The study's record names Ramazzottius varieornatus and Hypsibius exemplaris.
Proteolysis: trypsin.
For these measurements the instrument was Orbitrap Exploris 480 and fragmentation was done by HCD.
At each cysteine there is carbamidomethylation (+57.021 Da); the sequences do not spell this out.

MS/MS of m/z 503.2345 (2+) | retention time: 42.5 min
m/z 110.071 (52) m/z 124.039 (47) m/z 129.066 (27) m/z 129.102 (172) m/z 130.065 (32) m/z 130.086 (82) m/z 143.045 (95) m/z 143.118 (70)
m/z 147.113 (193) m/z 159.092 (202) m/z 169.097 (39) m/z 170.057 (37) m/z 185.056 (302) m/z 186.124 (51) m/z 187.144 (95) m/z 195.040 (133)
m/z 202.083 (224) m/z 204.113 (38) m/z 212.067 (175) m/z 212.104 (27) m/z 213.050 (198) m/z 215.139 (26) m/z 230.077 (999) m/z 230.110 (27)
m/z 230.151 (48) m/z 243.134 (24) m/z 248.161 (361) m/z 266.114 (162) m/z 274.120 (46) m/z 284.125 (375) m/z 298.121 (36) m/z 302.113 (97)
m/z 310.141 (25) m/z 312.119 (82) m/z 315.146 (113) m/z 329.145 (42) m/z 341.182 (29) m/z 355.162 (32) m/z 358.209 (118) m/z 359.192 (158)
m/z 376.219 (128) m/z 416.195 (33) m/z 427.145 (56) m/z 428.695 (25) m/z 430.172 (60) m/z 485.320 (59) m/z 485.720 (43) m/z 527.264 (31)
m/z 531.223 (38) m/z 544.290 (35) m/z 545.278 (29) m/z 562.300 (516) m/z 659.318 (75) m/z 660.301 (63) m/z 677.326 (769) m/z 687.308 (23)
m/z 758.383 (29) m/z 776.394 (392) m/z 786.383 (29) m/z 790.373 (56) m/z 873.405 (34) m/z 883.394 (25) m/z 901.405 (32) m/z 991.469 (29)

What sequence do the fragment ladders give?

The neutral mass calculated from the precursor m/z 503.2345 and charge 2+ is 1004.454 Da.

y fragments, read from the C-terminus, starting with one water and one proton (19.018):
y1 147.113: +128.095 = K
y2 248.161: +101.048 = T
y3 376.219: +128.058 = Q
y4 562.300: +186.081 = W
y5 677.326: +115.026 = D
y6 776.394: +99.068 = V
Between the last y ion and the whole peptide (MH+): 229.07 = a gap consistent with D + N

b ladder from the N-terminus, baseline proton = 1.007:
b2 230.077: +229.070 = a gap consistent with D + N
b3 329.145: +99.068 = V

Together the steps give [229.070]VDWQTK, with each open stretch written as its mass.

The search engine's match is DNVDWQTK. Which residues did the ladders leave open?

DN accounts for the 229.070 gap (calc. 229.070).
The peptide's calculated mass is 1004.456 Da.

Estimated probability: 99%
Ions assigned: y1 +K (147.11), y2 +T (248.16), y3 +Q (376.22), y4 +W (562.30), y5 +D (677.33), y6 +V (776.39), b2 +DN (230.08), b3 +V (329.15), y1-H2O (129.10), y1-NH3 (130.09), y2-H2O (230.15), y3-H2O (358.21), y3-NH3 (359.19), y4-H2O (544.29), y4-NH3 (545.28), y5-H2O (659.32), y5-NH3 (660.30), y6-H2O (758.38), y7-NH3 (873.41), b2-H2O (212.07), b2-NH3 (213.05), b3-NH3 (312.12), b4-NH3 (427.15), a2 (202.08), internal DW-CO (274.12), internal DW (302.11), internal WQ (315.15), internal WQT (416.20), internal DWQ (430.17), internal DWQT (531.22), immonium W (159.09)